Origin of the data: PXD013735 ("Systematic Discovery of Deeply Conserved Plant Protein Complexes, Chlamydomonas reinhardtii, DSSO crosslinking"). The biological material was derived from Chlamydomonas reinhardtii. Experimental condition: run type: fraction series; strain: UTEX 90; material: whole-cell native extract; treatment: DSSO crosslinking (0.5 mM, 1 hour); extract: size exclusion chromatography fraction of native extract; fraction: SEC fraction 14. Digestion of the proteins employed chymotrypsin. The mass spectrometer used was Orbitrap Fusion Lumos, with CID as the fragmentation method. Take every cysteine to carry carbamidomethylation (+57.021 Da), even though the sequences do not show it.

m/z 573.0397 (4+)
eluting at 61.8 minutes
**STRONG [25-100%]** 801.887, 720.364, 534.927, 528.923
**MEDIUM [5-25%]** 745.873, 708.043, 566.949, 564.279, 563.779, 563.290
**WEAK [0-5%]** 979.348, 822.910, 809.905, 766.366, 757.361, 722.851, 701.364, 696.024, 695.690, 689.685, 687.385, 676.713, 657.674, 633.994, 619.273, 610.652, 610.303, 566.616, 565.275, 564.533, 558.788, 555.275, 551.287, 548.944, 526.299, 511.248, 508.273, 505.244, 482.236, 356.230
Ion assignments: y6 (687.385), b12^2 (610.303), b14^2 (722.851), b14^3 (482.236), b15^2 (766.366), b15^3 (511.248), b16^2 (801.887), b16^3 (534.927), b19^3 (633.994), b20^3 (657.674), b21^3 (695.690), b15-H2O^2 (757.361), b21^3 iso1 (696.024)
Sequences that fit:
1) SAM[Oxidation]GRRSSELGAPQSAIIAANW | very likely
PTMs: oxidation on M3
Formula: C96H157N31O32S
Monoisotopic mass: 2288.1332 Da
Matched intensity: 40%
Cleavages seen: 7 of 21
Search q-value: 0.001
Precursor neutral mass: 2288.130 Da